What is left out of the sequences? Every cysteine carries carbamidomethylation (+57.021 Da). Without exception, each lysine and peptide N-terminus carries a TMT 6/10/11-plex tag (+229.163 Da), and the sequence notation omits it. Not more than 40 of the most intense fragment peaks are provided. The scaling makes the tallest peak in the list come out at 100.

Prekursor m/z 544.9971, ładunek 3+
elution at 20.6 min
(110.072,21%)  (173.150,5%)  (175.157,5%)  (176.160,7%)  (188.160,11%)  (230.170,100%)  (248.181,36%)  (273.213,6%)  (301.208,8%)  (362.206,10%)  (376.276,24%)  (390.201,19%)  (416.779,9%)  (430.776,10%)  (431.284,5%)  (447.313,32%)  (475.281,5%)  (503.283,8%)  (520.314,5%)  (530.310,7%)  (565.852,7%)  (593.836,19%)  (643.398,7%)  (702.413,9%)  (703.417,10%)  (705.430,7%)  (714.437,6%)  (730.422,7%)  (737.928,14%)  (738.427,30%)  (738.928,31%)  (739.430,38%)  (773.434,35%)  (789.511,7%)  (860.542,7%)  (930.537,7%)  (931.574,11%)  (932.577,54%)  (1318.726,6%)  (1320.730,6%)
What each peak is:
376.276: y1
447.313: y2
773.434: y5
565.852: y6(2+)
390.201: b1
503.283: b2
860.542: b3
430.776: b3(2+)
593.836: b6(2+)
362.206: a1
230.170: intact tag
Likeliest peptide: CIKPNDAK, probability 99%
Calculated monoisotopic mass: 1631.9637 Da
Mass error: +3.5 ppm
Bond coverage: 5 of 7
Taxon: Homo sapiens
Observed mass: 1631.969 Da
Stretches of unproven order: P4-D6

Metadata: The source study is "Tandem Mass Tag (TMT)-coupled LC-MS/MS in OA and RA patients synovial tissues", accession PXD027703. Derived from Homo sapiens. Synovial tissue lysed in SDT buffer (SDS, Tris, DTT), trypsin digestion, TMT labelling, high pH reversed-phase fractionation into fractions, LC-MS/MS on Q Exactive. Cleavage enzyme: trypsin. Instrument and fragmentation method: Q Exactive, HCD.